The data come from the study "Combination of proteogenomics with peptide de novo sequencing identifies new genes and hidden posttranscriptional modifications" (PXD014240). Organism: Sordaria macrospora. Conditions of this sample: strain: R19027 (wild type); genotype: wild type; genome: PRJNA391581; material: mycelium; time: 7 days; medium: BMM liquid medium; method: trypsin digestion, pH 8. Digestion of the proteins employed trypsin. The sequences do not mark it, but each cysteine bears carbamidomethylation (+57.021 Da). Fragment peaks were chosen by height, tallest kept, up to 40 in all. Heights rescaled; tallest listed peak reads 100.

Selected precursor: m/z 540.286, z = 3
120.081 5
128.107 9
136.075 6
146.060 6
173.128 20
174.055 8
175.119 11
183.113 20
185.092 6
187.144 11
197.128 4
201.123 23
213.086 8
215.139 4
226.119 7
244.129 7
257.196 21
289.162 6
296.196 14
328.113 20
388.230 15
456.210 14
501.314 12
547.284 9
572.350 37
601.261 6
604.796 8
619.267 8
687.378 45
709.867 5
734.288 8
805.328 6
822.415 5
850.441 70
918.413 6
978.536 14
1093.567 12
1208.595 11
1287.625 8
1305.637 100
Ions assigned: 175.12 -> y1; 289.16 -> y2; 388.23 -> y3; 501.31 -> y4; 572.35 -> y5; 687.38 -> y6; 850.44 -> y7; 978.54 -> y8; 1093.57 -> y9; 547.28 -> y9(2+); 1208.60 -> y10; 604.80 -> y10(2+); 1305.64 -> y11; 709.87 -> y12(2+); 201.12 -> b2; 1287.63 -> y11-18; 183.11 -> b2-18; 296.20 -> b3-18; 173.13 -> a2; 185.09 -> int. PD-28; 187.14 -> int. TI-28; 197.13 -> int. TI-18; 213.09 -> int. PD; 215.14 -> int. TI; 244.13 -> int. DK; 328.11 -> int. PDD; 456.21 -> int. PDDK; 136.08 -> imm. Y
Best candidate: VTIPDDKYDALVNR - near certain, 99%
Mods: none
Cleavages seen: 12 of 13
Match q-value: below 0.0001
Protein: Malate dehydrogenase (SMACR_07106, A0A8S8ZPP0)
Location: 195-208
Organism: Sordaria macrospora
Measured neutral mass: 1617.836 Da
Cleavage: one end was not made by the enzyme
Residues whose order the peaks leave open: V1-T2